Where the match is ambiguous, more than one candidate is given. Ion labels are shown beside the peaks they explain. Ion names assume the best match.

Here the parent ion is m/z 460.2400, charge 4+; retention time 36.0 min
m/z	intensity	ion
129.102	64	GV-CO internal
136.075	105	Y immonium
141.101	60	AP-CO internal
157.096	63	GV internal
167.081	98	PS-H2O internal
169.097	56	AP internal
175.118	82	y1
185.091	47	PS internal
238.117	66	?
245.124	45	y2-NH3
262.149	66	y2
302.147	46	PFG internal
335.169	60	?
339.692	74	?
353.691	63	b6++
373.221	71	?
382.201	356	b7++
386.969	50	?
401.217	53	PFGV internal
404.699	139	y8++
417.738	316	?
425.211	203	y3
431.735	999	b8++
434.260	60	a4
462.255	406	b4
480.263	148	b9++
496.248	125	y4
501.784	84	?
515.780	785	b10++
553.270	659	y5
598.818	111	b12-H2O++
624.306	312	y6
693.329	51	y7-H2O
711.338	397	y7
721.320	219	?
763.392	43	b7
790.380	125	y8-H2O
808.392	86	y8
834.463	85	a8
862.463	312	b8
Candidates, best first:
- RAPHPFGVPAPSAGAYSR, 99%
Mods: none | Molecular formula: C83H124N26O22 | Calculated monoisotopic mass: 1836.9383 Da | Error: -4.0 ppm | Source protein: Protein c-Fos (FOS, P01100) | Organism: Homo sapiens | Neutral mass: 1836.931 Da | Residues whose order the peaks leave open: R1-H4, P5-F6

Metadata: Organism: Homo sapiens. Precursors were fragmented using HCD.